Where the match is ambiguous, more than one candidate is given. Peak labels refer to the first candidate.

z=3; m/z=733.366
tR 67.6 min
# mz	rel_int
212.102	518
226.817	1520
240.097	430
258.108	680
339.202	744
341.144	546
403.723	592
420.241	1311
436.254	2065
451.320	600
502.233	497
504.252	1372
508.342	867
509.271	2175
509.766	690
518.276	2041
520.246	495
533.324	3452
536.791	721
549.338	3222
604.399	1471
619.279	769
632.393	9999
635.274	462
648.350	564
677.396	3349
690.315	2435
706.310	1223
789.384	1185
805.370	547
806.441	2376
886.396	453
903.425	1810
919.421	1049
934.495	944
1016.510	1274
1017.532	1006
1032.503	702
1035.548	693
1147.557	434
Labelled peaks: [(677.40, "b(3)"), (549.34, "b(2)"), (690.32, "y(7)"), (806.44, "b(4)"), (436.25, "b(1)"), (903.43, "y(9)"), (504.25, "y(5)"), (1016.51, "y(10)"), (789.38, "y(8)"), (1017.53, "b(6)-H2O"), (934.50, "b(5)"), (619.28, "y(6)"), (1035.55, "b(6)"), (258.11, "internal QE"), (886.40, "y(9)-NH3"), (240.10, "internal QE-H2O")]
Peptide call: [+304.2071]-MIQEQTM[+15.9949]LNVADNSGAR
Confidence: 99%
Mods: a TMTpro tag on the N-terminus and oxidation on M7
Calculated mass: 2197.0792 Da
Cleavages seen: 12 of 16
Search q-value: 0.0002
Order not shown by the fragments: N13-R17

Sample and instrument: Protein digestion was performed with trypsin. Source instrument: Orbitrap Fusion Lumos.